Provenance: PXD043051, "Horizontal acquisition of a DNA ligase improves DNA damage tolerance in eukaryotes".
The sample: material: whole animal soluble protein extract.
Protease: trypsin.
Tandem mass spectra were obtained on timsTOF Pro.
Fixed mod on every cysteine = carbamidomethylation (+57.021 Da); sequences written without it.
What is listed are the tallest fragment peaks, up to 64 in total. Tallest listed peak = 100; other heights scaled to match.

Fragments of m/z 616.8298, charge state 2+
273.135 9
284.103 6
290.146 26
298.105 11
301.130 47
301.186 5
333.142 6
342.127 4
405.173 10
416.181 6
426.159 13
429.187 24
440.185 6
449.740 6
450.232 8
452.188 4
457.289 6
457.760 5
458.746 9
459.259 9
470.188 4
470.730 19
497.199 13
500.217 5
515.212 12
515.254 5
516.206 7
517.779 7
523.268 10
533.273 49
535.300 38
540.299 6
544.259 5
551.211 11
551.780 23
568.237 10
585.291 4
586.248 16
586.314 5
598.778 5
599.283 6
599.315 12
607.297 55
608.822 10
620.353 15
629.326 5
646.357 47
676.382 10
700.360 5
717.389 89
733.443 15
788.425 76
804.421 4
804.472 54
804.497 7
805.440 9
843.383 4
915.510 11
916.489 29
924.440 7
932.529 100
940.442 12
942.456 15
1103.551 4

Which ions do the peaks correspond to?
a2: 273.14
b2: 301.13
y3: 301.19
b3: 429.19
y4: 457.29
b4: 500.22
y9^2+: 535.30
y5: 620.35
y6: 733.44
y7: 804.47
y8-NH3: 915.51
y8: 932.53

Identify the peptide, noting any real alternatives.
YHQAIYRPGK
Confidence: 99%
Probably mixed in: EGEQAAIKDDR (2+, m/z 616.30): y2 290.15, y3 405.17, b5 515.21, b6 586.25, y5 646.36, y6 717.39, y7 788.43, y8 916.49, b9 942.46